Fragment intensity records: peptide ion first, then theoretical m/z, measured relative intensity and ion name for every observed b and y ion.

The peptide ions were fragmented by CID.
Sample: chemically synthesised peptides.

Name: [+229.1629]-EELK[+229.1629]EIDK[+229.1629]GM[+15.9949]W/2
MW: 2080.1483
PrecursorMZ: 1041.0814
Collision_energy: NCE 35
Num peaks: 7
766.412 38 y4
837.008 23 b8^2
865.519 15 b9^2
939.036 15 b10^2
1087.640 8 b5
1200.724 8 b6
1315.751 100 b7

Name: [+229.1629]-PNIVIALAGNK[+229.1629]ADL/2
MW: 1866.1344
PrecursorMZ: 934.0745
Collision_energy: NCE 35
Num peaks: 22
441.266 15 b2
554.350 31 b3
653.418 46 b4
675.424 5 y4
766.502 41 b5
775.495 23 b11^2
789.467 7 y5
811.014 21 b12^2
837.540 39 b6
846.488 34 y6
868.527 100 b13^2
917.525 21 y7
950.624 26 b7
1021.661 25 b8
1030.609 24 y8
1078.682 5 b9
1101.646 42 y9
1192.725 5 b10
1214.731 36 y10
1313.799 27 y11
1426.883 3 y12
1540.926 2 y13

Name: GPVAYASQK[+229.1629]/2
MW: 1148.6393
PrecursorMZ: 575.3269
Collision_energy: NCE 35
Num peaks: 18
254.150 7 b3
325.187 21 b4
331.705 1 y4^2
376.276 84 y1
413.237 4 y5^2
448.756 13 y6^2
488.250 49 b5
498.290 4 y7^2
504.334 45 y2
546.816 10 y8^2
559.287 69 b6
591.366 100 y3
646.320 20 b7
662.403 93 y4
774.378 27 b8
825.467 63 y5
896.504 28 y6
995.572 3 y7

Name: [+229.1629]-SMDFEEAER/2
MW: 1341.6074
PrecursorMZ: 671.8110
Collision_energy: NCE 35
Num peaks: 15
252.624 1 y4^2
317.202 6 b1
375.199 24 y3
448.243 6 b2
504.241 24 y4
563.270 100 b3
633.284 4 y5
710.338 11 b4
780.352 100 y6
839.381 43 b5
895.379 8 y7
968.423 47 b6
1026.420 8 y8
1039.460 19 b7
1168.503 35 b8